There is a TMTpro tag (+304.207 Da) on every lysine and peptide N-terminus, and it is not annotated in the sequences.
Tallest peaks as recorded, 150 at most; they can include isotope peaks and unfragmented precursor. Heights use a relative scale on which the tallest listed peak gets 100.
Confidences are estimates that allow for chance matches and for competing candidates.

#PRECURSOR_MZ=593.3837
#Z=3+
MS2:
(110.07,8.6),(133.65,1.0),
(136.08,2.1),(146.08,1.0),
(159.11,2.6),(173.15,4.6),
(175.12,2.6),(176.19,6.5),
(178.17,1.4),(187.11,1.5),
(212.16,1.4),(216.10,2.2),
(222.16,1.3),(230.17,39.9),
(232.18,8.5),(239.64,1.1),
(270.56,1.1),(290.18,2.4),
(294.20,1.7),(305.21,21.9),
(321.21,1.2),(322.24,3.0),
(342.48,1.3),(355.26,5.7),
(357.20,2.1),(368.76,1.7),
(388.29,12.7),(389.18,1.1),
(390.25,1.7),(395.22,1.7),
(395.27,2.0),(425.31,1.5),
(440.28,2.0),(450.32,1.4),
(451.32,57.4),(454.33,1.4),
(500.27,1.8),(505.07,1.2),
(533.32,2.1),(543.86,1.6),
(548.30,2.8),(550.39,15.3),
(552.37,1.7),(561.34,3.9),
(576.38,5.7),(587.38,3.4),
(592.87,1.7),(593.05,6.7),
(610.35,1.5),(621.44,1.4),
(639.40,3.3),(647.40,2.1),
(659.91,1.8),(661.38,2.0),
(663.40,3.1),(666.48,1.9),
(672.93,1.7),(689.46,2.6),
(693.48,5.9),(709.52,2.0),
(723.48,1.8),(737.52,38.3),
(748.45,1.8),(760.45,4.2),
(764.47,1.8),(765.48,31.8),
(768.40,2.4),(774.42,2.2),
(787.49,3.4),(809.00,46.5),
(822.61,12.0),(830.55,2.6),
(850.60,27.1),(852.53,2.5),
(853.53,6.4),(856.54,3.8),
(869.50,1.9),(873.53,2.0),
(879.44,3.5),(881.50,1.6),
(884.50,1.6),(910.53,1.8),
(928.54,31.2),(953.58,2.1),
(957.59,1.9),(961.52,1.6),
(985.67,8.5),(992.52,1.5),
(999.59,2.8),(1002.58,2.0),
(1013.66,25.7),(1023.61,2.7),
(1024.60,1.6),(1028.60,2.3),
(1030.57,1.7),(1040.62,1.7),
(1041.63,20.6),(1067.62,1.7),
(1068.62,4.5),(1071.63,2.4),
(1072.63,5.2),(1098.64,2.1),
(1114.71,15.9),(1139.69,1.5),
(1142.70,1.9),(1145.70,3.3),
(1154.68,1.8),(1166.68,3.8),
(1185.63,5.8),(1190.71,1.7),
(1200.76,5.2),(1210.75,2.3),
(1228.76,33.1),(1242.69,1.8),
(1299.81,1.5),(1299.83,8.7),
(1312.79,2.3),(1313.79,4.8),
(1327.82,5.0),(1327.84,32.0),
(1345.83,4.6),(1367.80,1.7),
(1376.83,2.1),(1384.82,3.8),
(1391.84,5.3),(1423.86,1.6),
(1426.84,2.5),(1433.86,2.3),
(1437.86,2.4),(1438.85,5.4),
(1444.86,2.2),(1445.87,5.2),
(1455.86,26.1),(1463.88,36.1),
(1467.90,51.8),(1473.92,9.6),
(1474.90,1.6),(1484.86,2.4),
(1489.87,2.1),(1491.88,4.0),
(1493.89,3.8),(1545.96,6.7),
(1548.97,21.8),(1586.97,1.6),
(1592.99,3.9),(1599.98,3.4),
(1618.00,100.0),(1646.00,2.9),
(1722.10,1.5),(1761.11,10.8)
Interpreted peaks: y1 +K 451.32; y2 +V 550.39; y4 +TN 765.48; y5 +Y 928.54; y6 +I 1041.63; b1 +K 737.52; b2 +I 850.60; b3 +Y 1013.66; b4 +T 1114.71; b5 +N 1228.76; b6 +V 1327.82; y3-NH3 647.40; y4-NH3 748.45; y5-H2O 910.53; y6-H2O 1023.61; y6-NH3 1024.60; b5-H2O 1210.75; a1 709.52; a2 822.61; a3 985.67; a5 1200.76; a6 1299.83; precursor-H2O+++ 587.38; imm. Y 136.08; intact tag 305.21
Ranking:
* KIYTNVK (0.98)
Modified residues: only the fixed ones
Elemental formula: C64[13C]21H143N13[15N]6O20
Calculated mass: 1777.1283 Da
Mass error: +0.5 ppm
Matched intensity: 35%
Source protein: Transmembrane 9 superfamily member 3 (Tm9sf3, Q9ET30)
Protein positions: 579-585
Organism: Mus musculus

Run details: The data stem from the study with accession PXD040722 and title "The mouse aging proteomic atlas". Origin (species): Mus musculus. Recorded for this sample: strain: C57BL/6J; genotype: wild type; mixed in run: ages 6, 15, 24 and 30 months. For digestion, trypsin was used. The instrument in this experiment was Orbitrap Fusion Lumos.